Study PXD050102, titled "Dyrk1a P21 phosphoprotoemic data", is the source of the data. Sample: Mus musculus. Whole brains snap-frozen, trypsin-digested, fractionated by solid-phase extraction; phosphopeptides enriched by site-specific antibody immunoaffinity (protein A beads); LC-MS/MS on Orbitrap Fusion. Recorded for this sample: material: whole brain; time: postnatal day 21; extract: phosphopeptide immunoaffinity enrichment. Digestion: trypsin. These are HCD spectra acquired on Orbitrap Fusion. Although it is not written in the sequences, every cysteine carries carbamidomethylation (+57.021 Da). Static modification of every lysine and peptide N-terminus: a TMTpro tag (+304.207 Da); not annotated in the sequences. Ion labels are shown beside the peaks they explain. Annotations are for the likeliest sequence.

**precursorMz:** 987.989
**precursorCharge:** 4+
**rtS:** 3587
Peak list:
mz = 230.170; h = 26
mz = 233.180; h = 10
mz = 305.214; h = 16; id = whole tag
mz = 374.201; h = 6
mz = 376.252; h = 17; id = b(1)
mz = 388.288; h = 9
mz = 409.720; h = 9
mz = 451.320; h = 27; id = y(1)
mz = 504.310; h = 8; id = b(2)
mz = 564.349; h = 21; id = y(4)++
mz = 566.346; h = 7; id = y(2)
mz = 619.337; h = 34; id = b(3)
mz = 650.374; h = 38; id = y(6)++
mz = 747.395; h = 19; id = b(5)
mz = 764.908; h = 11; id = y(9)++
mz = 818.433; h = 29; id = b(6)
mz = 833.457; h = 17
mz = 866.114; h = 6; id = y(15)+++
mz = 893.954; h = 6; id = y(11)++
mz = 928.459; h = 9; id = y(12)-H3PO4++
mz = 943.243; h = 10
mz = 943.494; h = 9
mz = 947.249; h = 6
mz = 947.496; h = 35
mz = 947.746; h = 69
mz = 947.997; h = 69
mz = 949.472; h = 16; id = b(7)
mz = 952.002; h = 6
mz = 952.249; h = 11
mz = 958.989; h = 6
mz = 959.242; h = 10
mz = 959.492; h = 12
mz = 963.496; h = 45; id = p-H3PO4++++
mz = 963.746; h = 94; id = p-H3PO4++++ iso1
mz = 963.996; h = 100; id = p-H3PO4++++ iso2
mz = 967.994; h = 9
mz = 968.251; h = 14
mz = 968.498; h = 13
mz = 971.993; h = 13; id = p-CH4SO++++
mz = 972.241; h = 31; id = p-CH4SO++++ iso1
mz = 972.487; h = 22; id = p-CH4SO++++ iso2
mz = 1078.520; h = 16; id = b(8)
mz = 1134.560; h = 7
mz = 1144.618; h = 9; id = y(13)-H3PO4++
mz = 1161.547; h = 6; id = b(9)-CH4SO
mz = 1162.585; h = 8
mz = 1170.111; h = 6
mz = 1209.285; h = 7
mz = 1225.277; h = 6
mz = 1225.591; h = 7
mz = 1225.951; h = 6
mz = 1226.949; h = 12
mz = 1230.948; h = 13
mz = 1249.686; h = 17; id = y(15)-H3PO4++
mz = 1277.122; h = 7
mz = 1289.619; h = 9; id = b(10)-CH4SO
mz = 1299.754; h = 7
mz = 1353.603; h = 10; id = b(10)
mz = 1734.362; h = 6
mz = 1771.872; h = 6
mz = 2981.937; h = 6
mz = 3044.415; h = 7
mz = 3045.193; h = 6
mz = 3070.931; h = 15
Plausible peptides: {"AQDGAAMEM[Oxidation]QPLKS[Phospho]EEGGDGDEKDK": "near certain"}
Intensity explained: 57%; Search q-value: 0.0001; Protein match: Plasma membrane calcium-transporting ATPase 1 (Atp2b1, G5E829); Protein's organism: Mus musculus; Precursor neutral mass: 3947.927 Da; Order not shown by the fragments: G4-A5, M9-Q10, P11-S14, G17-D19, G20-D21, E22-K23